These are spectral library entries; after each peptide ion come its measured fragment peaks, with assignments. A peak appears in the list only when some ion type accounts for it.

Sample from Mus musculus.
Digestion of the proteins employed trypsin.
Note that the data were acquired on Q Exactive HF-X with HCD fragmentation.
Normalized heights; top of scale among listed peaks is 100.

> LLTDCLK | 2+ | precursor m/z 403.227
84.081 ... 6 = K-NH3 immonium
86.097 ... 100 = L/I immonium
129.102 ... 9 = y1-H2O
130.086 ... 4 = y1-NH3
147.113 ... 13 = y1
199.181 ... 48 = a2
227.175 ... 8 = b2
260.197 ... 6 = y2
320.091 ... 14 = internal-TDC
363.208 ... 9 = y3
433.174 ... 4 = internal-LTDC
579.283 ... 22 = y5
692.364 ... 4 = y6
Certainty: 99%

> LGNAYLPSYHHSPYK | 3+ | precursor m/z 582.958
129.102 ... 100 = y1-H2O
130.086 ... 31 = y1-NH3
136.076 ... 58 = Y immonium
143.117 ... 17 = a2
147.112 ... 35 = y1
171.112 ... 24 = b2
243.108 ... 22 = internal-GNA
285.154 ... 25 = b3
349.150 ... 19 = internal-NAY
407.226 ... 18 = y3
494.257 ... 18 = y4
558.265 ... 84 = y9^2
614.809 ... 23 = y10^2
631.320 ... 20 = y5
1018.471 ... 14 = y8
1115.523 ... 75 = y9
Certainty: 99%

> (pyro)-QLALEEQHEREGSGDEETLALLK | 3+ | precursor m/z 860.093
243.133 ... 14 = internal-LE
260.196 ... 42 = y2
296.161 ... 23 = b3
373.280 ... 21 = y3
381.249 ... 36 = a4
409.244 ... 30 = b4
444.321 ... 13 = y4
538.287 ... 21 = b5
609.301 ... 14 = b10^2
745.838 ... 13 = b13^2
759.392 ... 21 = y14^2
761.707 ... 24 = y20^3
823.915 ... 29 = y15^2
831.868 ... 26 = b15^2
854.092 ... 31 = prec-H2O^3
892.438 ... 53 = y16^2
896.398 ... 17 = b16^2
916.538 ... 20 = y8
947.954 ... 18 = y17-NH3^2
956.464 ... 40 = y17^2
960.916 ... 29 = b17^2
1002.434 ... 45 = b18-H2O^2
1011.438 ... 48 = b18^2
1020.997 ... 60 = y18^2
1058.972 ... 23 = b19-H2O^2
1061.492 ... 13 = b9
1067.981 ... 34 = b19^2
1076.511 ... 16 = y19-H2O^2
1085.517 ... 74 = y19^2
1094.495 ... 17 = b20-H2O^2
1103.501 ... 100 = b20^2
1142.064 ... 18 = y20^2
1160.048 ... 31 = b21^2
Certainty: 99%